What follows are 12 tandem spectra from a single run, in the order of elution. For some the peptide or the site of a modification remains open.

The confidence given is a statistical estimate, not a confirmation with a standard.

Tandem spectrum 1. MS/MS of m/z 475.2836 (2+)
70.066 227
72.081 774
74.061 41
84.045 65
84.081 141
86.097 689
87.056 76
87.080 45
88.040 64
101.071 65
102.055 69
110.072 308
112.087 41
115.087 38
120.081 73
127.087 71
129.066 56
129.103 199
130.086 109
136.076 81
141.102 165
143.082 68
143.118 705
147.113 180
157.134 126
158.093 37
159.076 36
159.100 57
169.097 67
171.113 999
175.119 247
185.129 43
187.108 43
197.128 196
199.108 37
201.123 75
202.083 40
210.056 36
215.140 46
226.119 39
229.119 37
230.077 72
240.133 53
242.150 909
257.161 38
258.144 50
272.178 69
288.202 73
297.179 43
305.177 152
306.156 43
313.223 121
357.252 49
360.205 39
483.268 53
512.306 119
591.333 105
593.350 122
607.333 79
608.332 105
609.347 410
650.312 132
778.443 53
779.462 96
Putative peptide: VAAVP(ox)AHIR
Match probability: 0.35
Alternative assignments: VAAVPAH(ox)IR, 0.10; something unlisted, 0.55
These differ only in where the modification sits.
Peak identities, assuming the first:
immonium P	70.066
immonium V	72.081
immonium L/I	86.097
immonium H	110.072
immonium R-NH3	112.087
int. AA-CO	115.087
int. AA	143.082
a2	143.118
y1-NH3	158.093
b2	171.113
y1	175.119
b3	242.150
y2	288.202
y5²⁺	305.177
y5	609.347

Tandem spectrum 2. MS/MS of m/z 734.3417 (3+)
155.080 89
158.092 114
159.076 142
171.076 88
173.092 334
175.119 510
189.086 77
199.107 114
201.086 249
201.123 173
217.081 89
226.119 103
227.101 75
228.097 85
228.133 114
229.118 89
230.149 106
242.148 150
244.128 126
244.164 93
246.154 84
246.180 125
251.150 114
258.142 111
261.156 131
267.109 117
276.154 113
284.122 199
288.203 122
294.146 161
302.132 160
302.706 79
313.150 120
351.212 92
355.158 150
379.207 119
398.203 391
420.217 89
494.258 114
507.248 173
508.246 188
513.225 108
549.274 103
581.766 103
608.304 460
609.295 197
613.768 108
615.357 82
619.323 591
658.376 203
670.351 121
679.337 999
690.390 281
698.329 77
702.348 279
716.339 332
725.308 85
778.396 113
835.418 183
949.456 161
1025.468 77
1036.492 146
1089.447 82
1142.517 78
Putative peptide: AETAASASSEASTSNGVATSSSAR as its M+1 isotope
Match probability: 0.99
Peak identities:
y1-NH3	158.092
a2	173.092
y1	175.119
b2	201.086
int. TAA-H2O	226.119
int. GVA	228.133
int. TAA	244.128
y2	246.154
b3-H2O	284.122
b3	302.132
b4-H2O	355.158
y4	420.217
y5	507.248
y5 iso1	508.246
b6-H2O	513.225
y6	608.304
y7	679.337
y8	778.396
y9	835.418
y10	949.456
y11	1036.492

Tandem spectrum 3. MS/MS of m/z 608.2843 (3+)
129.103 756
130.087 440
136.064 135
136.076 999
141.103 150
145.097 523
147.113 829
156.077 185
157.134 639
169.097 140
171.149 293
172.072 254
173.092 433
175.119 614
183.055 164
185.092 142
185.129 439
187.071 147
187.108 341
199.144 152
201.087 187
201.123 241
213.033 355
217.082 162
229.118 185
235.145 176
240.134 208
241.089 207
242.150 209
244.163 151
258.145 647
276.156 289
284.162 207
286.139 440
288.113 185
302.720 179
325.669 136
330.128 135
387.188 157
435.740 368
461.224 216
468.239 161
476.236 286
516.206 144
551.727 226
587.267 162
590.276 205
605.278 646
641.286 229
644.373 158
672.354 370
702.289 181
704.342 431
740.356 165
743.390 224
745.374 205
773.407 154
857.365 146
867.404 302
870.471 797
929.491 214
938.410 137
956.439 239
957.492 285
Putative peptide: VPK(cm)NQDSEYVEAEEK
Match probability: 0.65
Alternative assignments: something unlisted, 0.35
Peak identities:
y1-H2O	129.103
y1-NH3	130.087
immonium Y	136.076
y1	147.113
b4-H2O²⁺	240.134
y2-H2O	258.145
y2	276.156
int. EAE	330.128
y3-H2O	387.188
y4	476.236
y5-H2O	587.267
y5	605.278
int. PK(cm)NQD	641.286
y6	704.342
b6	740.356
y7	867.404
b8-H2O	938.410
b8	956.439

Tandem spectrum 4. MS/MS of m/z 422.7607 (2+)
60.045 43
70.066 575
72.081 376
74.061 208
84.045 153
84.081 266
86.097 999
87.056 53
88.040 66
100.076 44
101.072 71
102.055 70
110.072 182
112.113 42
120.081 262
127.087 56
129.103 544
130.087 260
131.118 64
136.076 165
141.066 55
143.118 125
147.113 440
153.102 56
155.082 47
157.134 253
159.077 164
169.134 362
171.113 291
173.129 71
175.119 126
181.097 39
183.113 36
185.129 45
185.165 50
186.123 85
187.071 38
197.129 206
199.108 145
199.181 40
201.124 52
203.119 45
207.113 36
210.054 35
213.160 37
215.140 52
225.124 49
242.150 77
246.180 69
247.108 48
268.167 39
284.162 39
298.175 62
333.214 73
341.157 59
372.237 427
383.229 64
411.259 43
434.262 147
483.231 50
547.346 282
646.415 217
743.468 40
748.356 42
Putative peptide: TPIVTK(cm)K
Match probability: 0.70
Alternative assignments: TPVITK(cm)K, 0.05; something unlisted, 0.25
Two adjacent residues could be the other way round.
Peak identities, assuming the first:
immonium P	70.066
immonium V	72.081
a1	74.061
immonium K-NH3	84.081
immonium L/I	86.097
y1-H2O	129.103
y1-NH3	130.087
y1	147.113
a2	171.113
int. VT-CO	173.129
b2-H2O	181.097
int. VT-H2O	183.113
int. IV-CO	185.165
b2	199.108
int. VT	201.124
int. IV	213.160
y2	333.214
y6²⁺	372.237
b4	411.259
y3	434.262
y5	646.415
y6	743.468

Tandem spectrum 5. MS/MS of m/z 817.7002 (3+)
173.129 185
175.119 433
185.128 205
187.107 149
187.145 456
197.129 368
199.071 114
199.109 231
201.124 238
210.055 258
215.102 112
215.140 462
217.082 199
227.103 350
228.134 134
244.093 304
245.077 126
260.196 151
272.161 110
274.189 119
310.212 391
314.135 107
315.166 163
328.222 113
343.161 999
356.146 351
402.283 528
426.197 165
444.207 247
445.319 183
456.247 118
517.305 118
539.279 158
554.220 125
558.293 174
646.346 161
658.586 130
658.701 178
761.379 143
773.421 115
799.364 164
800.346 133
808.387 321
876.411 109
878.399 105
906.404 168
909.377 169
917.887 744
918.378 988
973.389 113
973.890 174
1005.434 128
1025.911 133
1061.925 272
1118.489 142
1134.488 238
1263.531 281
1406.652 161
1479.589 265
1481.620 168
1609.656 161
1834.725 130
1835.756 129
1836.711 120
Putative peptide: LTLASEPEESEEEEDDEDVRK as its M+2 isotope
Match probability: 0.99
Peak identities:
a2	187.145
b2-H2O	197.129
b2	215.140
int. LAS	272.161
b3-H2O	310.212
int. SEP	314.135
y5-NH3²⁺	315.166
b3	328.222
int. EPE	356.146
y3	402.283
y4	517.305
y5	646.346
y6	761.379
y7	876.411
y15-NH3²⁺	909.377
y15²⁺	917.887
y16-H2O²⁺	973.389
y16-NH3²⁺	973.890
y8	1005.434
y17²⁺	1025.911
y9	1134.488
y10	1263.531
y12	1479.589
y15	1834.725

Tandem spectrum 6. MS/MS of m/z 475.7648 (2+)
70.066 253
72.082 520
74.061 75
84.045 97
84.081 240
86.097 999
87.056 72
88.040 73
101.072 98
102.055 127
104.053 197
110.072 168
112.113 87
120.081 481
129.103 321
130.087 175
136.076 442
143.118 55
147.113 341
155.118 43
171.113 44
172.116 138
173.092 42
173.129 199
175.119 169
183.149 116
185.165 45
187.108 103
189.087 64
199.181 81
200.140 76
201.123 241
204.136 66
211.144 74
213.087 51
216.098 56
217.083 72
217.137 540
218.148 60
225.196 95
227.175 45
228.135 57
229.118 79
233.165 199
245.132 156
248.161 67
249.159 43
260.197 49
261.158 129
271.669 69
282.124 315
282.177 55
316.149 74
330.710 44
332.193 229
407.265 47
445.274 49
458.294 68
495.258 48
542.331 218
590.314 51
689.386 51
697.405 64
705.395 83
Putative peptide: MLYPIAGGK as its M+1 isotope
Match probability: 0.99
Peak identities:
immonium P	70.066
immonium K-NH3	84.081
immonium L/I	86.097
immonium M	104.053
y1-H2O	129.103
y1-NH3	130.087
immonium Y	136.076
y1	147.113
int. PI-CO	183.149
y2-NH3	187.108
y2	204.136
int. PI	211.144
a2	217.137
b2	245.132
y3	261.158
y6²⁺	271.669
y4	332.193
y5	445.274
y6	542.331
y7	705.395

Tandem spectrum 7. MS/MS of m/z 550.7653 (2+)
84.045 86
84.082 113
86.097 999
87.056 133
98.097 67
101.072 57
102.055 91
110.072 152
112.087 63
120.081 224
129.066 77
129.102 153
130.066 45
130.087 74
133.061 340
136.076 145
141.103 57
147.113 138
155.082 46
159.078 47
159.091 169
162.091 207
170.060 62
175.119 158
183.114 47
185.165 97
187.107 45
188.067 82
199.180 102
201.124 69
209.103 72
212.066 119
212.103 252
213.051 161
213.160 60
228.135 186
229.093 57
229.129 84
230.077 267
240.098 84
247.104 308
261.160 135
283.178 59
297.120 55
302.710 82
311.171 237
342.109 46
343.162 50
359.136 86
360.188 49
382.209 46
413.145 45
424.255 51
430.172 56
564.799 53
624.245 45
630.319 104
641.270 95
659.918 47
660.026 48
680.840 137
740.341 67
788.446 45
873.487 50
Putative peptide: WGDAPNVINN as its M+1 isotope
Match probability: 0.99
Peak identities:
immonium L/I	86.097
immonium N	87.056
y1	133.061
immonium W	159.091
y2-H2O	229.093
y2-NH3	230.077
y2	247.104
int. PNV	311.171
y3-NH3	343.162
b3	359.136
y3	360.188
int. APNV	382.209
int. PNVI	424.255
b4	430.172
b6-NH3	624.245
b6	641.270
b7	740.341

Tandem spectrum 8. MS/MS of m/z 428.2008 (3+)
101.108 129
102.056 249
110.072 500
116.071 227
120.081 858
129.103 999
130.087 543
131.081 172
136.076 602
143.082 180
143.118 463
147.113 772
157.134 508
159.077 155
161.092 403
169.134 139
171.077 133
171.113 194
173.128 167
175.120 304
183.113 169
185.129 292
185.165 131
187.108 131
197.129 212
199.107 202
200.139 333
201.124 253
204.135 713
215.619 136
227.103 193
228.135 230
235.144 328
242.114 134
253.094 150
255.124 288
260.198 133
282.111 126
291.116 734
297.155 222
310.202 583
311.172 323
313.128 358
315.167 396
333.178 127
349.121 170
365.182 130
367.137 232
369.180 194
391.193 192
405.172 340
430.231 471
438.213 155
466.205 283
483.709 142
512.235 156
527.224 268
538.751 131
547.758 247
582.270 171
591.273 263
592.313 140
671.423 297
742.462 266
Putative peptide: TSALVDLDPEGK with a calcium ion in place of two protons (+37.947 Da) (unlocalised)
Match probability: 0.90
Peak identities:
immonium K	101.108
immonium E	102.056
y1-H2O	129.103
y1-NH3	130.087
y1	147.113
a2	161.092
b2-H2O	171.077
y2-NH3	187.108
y2	204.135
y4²⁺	215.619
b3-H2O	242.114
y3-H2O	315.167
y3	333.178
y4	430.231
y9²⁺	512.235
y10-H2O²⁺	538.751
y10²⁺	547.758
y11-H2O²⁺	582.270
y11²⁺	591.273

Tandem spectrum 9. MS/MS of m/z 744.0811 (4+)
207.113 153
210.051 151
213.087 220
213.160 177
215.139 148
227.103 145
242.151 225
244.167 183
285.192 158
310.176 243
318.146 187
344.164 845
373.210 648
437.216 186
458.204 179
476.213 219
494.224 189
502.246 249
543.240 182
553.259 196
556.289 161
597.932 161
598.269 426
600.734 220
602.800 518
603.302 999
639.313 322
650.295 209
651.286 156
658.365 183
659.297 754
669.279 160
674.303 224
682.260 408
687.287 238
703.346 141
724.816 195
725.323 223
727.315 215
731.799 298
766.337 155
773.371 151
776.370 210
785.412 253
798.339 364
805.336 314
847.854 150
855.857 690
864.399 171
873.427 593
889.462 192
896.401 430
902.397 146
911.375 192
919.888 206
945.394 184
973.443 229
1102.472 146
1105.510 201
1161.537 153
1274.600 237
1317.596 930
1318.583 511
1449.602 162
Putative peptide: TSFGTPTTENGSPVM(ox)MPDMTPHHEPEK as its M+2 isotope
Match probability: 0.80
Alternative assignments: TSFGTPTTENGSPVMM(ox)PDMTPHHEPEK as its M+2 isotope, 0.15
These differ only in where the modification sits.
Peak identities, assuming the first:
b3-H2O	318.146
int. PVM(ox)	344.164
y3	373.210
y7²⁺	437.216
b5-H2O	476.213
b5	494.224
y4	502.246
int. PTTEN	543.240
y9²⁺	553.259
y15³⁺	597.932
y15³⁺ iso1	598.269
y5	639.313
y11-H2O²⁺	650.295
y11²⁺	659.297
b7-H2O	674.303
int. PVM(ox)MPD	687.287
y12²⁺	724.816
y12²⁺ iso1	725.323
int. PHHEPE	727.315
y13-CH4SO²⁺	766.337
y6	776.370
y13²⁺	798.339
y15-CH4SO²⁺	864.399
y7	873.427
y15²⁺	896.401
y9	1105.510
y11	1317.596
y24²⁺	1318.583

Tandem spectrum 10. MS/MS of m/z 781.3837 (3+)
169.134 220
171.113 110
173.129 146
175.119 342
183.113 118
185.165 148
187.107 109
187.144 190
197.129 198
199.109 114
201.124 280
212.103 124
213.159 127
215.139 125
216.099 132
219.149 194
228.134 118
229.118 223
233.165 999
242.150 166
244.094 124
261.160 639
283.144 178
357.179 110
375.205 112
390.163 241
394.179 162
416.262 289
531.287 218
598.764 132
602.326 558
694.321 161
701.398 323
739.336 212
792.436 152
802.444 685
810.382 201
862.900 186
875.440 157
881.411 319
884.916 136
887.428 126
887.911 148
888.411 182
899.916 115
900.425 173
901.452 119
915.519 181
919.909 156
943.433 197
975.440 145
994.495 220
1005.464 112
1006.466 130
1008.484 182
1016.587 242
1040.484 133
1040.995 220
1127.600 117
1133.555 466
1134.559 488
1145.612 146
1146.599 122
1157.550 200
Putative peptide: FVM(ox)TQASSDNVETLTVADLQR as its M+1 isotope
Match probability: 0.95
Alternative assignments: FVM(ox)TQASSDN(deam)VETLTVADLQR, 0.05
Deamidation and a 13C precursor both add about 1 Da.
Peak identities, assuming the first:
y1	175.119
a2	219.149
int. DLQ	357.179
b3	394.179
y3	416.262
y4	531.287
y5	602.326
b6	694.321
y6	701.398
y7	802.444
y8	915.519
y9	1016.587
y10-H2O	1127.600
y10	1145.612

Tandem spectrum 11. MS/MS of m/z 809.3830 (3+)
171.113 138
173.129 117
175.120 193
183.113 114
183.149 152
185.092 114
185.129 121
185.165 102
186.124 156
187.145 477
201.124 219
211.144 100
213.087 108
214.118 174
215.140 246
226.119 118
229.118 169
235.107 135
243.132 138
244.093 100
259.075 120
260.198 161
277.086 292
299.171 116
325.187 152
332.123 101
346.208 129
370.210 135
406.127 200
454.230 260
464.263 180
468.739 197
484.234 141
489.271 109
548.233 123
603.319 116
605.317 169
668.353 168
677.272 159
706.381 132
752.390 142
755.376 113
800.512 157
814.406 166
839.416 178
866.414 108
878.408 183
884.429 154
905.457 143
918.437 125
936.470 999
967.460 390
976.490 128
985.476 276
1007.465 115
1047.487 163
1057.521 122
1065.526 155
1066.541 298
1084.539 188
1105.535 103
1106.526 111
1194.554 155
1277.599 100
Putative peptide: NVLHGFSETVM(ox)EEPSFTDEIK as its M+1 isotope
Match probability: 0.99
Peak identities:
int. TV-CO	173.129
int. TV-H2O	183.113
int. PS	185.092
a2	186.124
int. TV	201.124
b2	214.118
int. EI-CO	215.140
int. FS	235.107
int. EI	243.132
int. M(ox)E-H2O	259.075
y2	260.198
int. M(ox)E	277.086
int. M(ox)EE	406.127
b4	464.263
y8²⁺	468.739
b9-H2O²⁺	484.234
int. PSFTD	548.233
y5	605.317
b6	668.353
y6	752.390
y7	839.416
b8-H2O	866.414
b8	884.429
y8	936.470
b9-H2O	967.460
b9	985.476
b10-H2O	1066.541
b10	1084.539
y10	1194.554
y11-CH4SO	1277.599

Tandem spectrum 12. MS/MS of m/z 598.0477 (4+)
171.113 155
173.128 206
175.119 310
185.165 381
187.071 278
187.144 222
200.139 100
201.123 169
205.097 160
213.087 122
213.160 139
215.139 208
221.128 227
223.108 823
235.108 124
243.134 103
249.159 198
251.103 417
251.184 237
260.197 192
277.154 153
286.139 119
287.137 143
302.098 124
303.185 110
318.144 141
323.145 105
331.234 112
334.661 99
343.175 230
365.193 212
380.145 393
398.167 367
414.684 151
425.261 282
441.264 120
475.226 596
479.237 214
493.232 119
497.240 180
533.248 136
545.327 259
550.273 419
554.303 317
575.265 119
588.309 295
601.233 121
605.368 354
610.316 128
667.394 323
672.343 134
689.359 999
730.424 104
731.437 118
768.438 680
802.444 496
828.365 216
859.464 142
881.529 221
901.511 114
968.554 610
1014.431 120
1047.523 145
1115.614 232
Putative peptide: NLHNAYDADASTFSLTIEHLR as its M+1 isotope
Match probability: 0.99
Peak identities:
y1	175.119
a2	200.139
int. DAD	302.098
int. HNA	323.145
b3	365.193
b7²⁺	414.684
y3	425.261
y7²⁺	441.264
b4	479.237
b5-NH3	533.248
b5	550.273
y4	554.303
y5	667.394
y6	768.438
b7	828.365
y7	881.529
y8	968.554
b9	1014.431
y9	1115.614

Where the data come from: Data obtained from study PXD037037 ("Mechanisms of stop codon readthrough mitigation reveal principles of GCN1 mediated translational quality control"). Species in the dataset: Caenorhabditis elegans and Homo sapiens. The study examines how metazoan cells clear proteins made by stop codon readthrough into the 3′UTR, involving the BAG6 chaperone complex and the ribosome collision sensor GCN1. Proteomics covers affinity pull-downs (GFP-Trap interactome and mRNA pull-down of a YFP reporter) from C. elegans and samples from human HEK293 cells. Digestion enzyme: trypsin. How were the spectra acquired? On Q Exactive HF, using HCD.